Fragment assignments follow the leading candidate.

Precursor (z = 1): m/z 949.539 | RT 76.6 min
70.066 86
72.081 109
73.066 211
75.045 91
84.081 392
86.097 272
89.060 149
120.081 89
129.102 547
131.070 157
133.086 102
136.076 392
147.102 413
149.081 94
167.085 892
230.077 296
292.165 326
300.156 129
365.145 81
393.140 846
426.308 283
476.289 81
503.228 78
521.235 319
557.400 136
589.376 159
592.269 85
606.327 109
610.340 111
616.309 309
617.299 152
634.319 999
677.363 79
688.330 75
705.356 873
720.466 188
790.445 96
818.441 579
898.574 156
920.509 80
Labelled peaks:
557.400 y5
720.466 y6 +Y
230.077 b2 +ND
393.140 b3 +Y
521.235 b4 +K
634.319 b5 +I
705.356 b6 +A
818.441 b7 +L
503.228 b4-H2O
616.309 b5-H2O
617.299 b5-NH3
688.330 b6-NH3
365.145 a3
606.327 a5
677.363 a6
790.445 a7
292.165 int YK
426.308 int KIAL
476.289 int YKIA
84.081 immonium K-NH3
86.097 immonium L/I
136.076 immonium Y
Leading candidate: NDYKIALL
Est. probability: 0.99
Molecular formula: C44H72N10O13
Theoretical neutral mass: 948.5280 Da
Bonds covered: 6 of 7
Observed mass: 948.532 Da
Order taken from the database: N1-D2

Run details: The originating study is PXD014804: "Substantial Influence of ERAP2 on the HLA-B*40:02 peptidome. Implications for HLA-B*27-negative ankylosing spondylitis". Taxonomy: Homo sapiens. Recorded for this sample: strain: HMy2.C1R transfected with HLA-B*40:02; material: B lymphoblastoid cells; extract: HLA class I-bound peptides (W6/32 immunoaffinity, acid elution). Sample preparation did not include digestion with a protease. Fragmentation by HCD; spectra measured on Q Exactive.